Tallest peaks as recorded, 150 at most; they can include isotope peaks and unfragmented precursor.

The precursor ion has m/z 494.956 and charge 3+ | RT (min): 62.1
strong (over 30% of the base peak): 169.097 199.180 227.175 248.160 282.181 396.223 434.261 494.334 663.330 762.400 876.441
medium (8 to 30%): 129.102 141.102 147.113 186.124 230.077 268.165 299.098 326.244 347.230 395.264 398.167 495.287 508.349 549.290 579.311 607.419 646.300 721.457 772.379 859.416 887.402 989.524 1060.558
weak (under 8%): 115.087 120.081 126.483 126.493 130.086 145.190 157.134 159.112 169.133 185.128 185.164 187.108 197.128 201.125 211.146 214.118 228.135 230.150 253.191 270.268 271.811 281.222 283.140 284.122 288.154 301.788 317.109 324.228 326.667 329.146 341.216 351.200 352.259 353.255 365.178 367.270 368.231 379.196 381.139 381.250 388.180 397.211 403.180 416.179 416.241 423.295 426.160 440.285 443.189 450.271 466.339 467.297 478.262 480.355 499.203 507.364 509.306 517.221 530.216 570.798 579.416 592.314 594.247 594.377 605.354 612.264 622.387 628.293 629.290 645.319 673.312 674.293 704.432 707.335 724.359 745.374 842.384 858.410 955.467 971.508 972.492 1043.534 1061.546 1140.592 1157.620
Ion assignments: [(129.10, "y1-H2O"), (130.09, "y1-NH3"), (141.10, "int PA-CO"), (147.11, "y1"), (157.13, "int AI-CO"), (159.11, "int SV-CO"), (169.10, "int PA"), (169.13, "int VP-CO"), (185.13, "int AI"), (186.12, "int NV-CO"), (187.11, "int SV"), (197.13, "int VP"), (199.18, "a2"), (201.13, "int VT"), (214.12, "int NV"), (227.18, "b2"), (228.14, "int IN"), (230.08, "int ND"), (230.15, "y2-H2O"), (248.16, "y2"), (268.17, "int VPA"), (282.18, "int PAI"), (288.15, "int SVT"), (299.10, "int NDS-H2O"), (317.11, "int NDS"), (326.24, "b3"), (329.15, "int VND"), (347.23, "y3"), (381.25, "int LVPA"), (396.22, "int PAIN"), (403.18, "int DSVT"), (416.18, "int VNDS"), (423.30, "b4"), (434.26, "y4"), (443.19, "int NVND"), (549.29, "y5"), (570.80, "y11-NH3++"), (579.31, "y11++"), (607.42, "b6"), (645.32, "y6-H2O"), (646.30, "y6-NH3"), (663.33, "y6"), (704.43, "b7-NH3"), (721.46, "b7"), (745.37, "y7-NH3"), (762.40, "y7"), (859.42, "y8-NH3"), (876.44, "y8"), (971.51, "y9-H2O"), (972.49, "y9-NH3"), (989.52, "y9"), (1043.53, "y10-NH3"), (1060.56, "y10"), (1140.59, "y11-NH3"), (1157.62, "y11")]
Interpretation: LLVPAINVNDSVTK 99%
PTMs: none
Formula: C66H115N17O21
Theoretical neutral mass: 1481.8453 Da
Bond coverage: 12 of 13
Order not fixed by the main ion series: none

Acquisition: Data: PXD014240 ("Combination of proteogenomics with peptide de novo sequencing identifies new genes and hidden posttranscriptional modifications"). Sample organism: Sordaria macrospora. Experimental condition: strain: R19027 (wild type); genotype: wild type; genome: PRJNA391581; material: mycelium; time: 7 days; medium: BMM liquid medium; method: trypsin digestion, pH 8. Protein digestion was performed with trypsin.